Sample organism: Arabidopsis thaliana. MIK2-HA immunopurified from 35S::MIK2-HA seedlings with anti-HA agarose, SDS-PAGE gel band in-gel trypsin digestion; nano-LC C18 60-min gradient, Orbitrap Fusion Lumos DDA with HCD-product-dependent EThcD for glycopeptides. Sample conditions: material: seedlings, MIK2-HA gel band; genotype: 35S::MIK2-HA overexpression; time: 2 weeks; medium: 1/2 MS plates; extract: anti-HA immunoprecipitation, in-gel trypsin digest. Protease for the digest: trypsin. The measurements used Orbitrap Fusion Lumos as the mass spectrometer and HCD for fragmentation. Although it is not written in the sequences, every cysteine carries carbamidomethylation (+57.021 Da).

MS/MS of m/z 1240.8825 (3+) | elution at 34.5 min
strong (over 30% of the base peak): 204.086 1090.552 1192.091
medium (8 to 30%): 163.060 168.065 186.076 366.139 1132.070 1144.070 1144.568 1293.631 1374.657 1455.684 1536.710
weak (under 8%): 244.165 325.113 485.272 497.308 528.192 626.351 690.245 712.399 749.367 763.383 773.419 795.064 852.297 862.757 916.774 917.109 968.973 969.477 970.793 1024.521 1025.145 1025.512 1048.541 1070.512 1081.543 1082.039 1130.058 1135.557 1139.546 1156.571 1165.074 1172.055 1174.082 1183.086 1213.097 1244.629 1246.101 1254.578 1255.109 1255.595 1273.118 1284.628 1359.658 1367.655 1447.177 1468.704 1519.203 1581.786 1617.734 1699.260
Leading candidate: GGKLEN[Glycan:HexNAc2Hex7]LTLDDNHFEGPVPK (90%)
Modified residues: an N-glycan of composition HexNAc2Hex7 on N6; Error: +1.7 ppm; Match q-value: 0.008; Order taken from the database: G1-K3, L4-E5, N12-H13, G16-V18, P19-K20
Peak assignments: Y1²⁺ 1192.091 | HexNAc 204.086 | Y0²⁺ 1090.552 | Y2²⁺ 1293.631 | Y3²⁺ 1374.657 | HexNAc-2H2O 168.065 | HexHexNAc 366.139 | Y4²⁺ 1455.684 | HexNAc-H2O 186.076 | Y5²⁺ 1536.710 | y5 497.308 | Y1³⁺ 795.064 | Y2³⁺ 862.757 | y2 244.165 | y13 1468.704 | y10 1139.546 | y11 1254.578 | y9 1024.521 | Y3³⁺ isotope 917.109 | Hex2HexNAc 528.192 | y12 1367.655 | Y4³⁺ 970.793 | y6 626.351 | y17²⁺ 969.477 | y7 773.419 | Y3³⁺ 916.774 | b5 485.272 | b7 712.399 | y14 1581.786 | b18²⁺ 968.973